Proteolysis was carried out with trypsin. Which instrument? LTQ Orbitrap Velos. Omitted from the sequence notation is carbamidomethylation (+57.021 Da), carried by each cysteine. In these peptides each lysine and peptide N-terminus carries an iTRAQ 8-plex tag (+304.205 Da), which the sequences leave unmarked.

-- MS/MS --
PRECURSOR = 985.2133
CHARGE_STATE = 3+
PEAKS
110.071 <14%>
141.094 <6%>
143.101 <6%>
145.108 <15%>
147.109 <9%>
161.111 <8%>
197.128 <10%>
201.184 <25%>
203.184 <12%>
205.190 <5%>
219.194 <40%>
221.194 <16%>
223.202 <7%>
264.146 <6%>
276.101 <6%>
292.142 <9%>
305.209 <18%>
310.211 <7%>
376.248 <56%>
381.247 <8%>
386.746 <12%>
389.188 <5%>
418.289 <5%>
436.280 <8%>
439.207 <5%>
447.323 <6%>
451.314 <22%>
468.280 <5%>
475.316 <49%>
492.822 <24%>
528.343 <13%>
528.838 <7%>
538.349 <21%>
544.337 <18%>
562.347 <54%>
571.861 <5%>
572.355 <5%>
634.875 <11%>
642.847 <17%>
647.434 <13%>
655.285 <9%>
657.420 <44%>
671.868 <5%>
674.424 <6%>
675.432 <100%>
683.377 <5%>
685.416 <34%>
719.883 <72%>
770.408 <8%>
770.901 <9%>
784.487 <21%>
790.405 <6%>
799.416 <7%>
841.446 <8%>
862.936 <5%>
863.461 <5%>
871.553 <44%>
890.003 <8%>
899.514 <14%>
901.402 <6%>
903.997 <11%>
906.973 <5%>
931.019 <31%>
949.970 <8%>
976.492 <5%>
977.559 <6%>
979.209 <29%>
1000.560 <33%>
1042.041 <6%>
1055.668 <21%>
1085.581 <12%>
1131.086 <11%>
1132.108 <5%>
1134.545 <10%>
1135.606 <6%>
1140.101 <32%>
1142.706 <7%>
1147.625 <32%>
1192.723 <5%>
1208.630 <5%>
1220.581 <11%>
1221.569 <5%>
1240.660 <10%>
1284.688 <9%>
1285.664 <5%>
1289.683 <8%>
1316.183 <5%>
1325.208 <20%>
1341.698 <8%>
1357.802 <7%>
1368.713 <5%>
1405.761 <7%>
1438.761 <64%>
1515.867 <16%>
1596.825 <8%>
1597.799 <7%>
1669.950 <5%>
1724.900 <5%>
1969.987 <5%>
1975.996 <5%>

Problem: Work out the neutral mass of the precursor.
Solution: Taking the proton mass 1.00728 off the m/z and then multiplying by 3 gives 2952.618 Da.

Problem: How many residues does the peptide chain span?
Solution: A total of 24 residues.

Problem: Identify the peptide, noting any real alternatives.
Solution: AVSIPVIASSGAGTPGHFTDVFSK
Estimated confidence: 99%

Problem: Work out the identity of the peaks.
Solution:
110.071,immonium H
197.128,internal PV
292.142,internal PGH
305.209,cleaved tag
310.211,internal IPV
376.248,b1
381.247,internal PVIA
439.207,internal PGHF
447.323,a2
451.314,y1
468.280,internal PVIAS
475.316,b2
538.349,y2
544.337,b3-H2O
562.347,b3
642.847,y8^2
647.434,a4
655.285,internal PGHFTD
657.420,b4-H2O
675.432,b4
685.416,y3
719.883,y10^2
770.408,y11^2
784.487,y4
790.405,y12-NH3^2
862.936,y14^2
871.553,b6
899.514,y5
903.997,b17^2
949.970,y16^2
976.492,y17-H2O^2
979.209,p-H2O^3
1000.560,y6
1042.041,y18^2
1055.668,b8
1085.581,b20^2
1131.086,y20-H2O^2
1140.101,y20^2
1142.706,b9
1147.625,y7
1208.630,b22^2
1284.688,y8
1289.683,y23^2
1341.698,y9
1357.802,b12
1438.761,y10
1515.867,b14
1596.825,y12
1669.950,b16
1724.900,y14
1969.987,y17

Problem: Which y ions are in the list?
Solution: y1, y2, y3, y4, y5, y6, y7, y8, y9, y10, y11, y12, y14, y16, y17, y18, y20 and y23.

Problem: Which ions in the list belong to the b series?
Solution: b1, b2, b3, b4, b6, b8, b9, b12, b14, b16, b17, b20 and b22.

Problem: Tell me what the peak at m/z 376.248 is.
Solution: At m/z 376.248: b1, corresponding to the first residue (A), charge 1+.

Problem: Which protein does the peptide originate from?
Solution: Imidazole glycerol-phosphate synthase (PTTT1_LOCUS51730, A0A8J9X793), residues 135 to 158.